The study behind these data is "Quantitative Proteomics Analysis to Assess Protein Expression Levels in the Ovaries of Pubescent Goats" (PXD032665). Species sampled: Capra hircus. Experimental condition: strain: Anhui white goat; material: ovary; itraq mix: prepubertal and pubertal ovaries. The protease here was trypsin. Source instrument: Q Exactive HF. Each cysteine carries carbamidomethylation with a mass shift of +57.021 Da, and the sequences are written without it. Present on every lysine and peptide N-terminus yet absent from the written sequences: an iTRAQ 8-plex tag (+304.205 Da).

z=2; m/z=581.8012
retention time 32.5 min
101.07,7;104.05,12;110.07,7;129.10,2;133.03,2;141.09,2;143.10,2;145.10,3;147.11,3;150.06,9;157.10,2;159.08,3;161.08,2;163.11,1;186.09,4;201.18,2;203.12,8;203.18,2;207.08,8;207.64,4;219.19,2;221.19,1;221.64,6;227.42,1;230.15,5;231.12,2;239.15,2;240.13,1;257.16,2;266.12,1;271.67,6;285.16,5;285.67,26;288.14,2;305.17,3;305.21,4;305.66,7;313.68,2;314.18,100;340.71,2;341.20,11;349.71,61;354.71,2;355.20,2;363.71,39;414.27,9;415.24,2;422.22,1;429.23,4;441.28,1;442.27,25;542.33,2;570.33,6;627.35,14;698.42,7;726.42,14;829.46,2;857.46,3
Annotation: 150.06 [y1], 207.08 [y2], 442.27 [b1], 570.33 [b2], 627.35 [b3], 726.42 [b4], 363.71 [b4++], 857.46 [b5], 429.23 [b5++], 354.71 [b4-H2O++], 355.20 [b4-NH3++], 414.27 [a1], 542.33 [a2], 698.42 [a4], 829.46 [a5], 285.16 [int(QGV)], 101.07 [imm(Q)], 104.05 [imm(M)], 110.07 [imm(H)], 305.21 [cleaved tag]
Peptide matches:
1. HQGVMVGM 99%
Mods: only the fixed ones; Molecular formula: C42[13C]7H83N14[15N]O13S2; Precursor mass error: -5.4 ppm; Matched intensity: 38%; Backbone bonds with an ion: 7 of 7; Specificity: one end was not made by the enzyme; Order taken from the database: none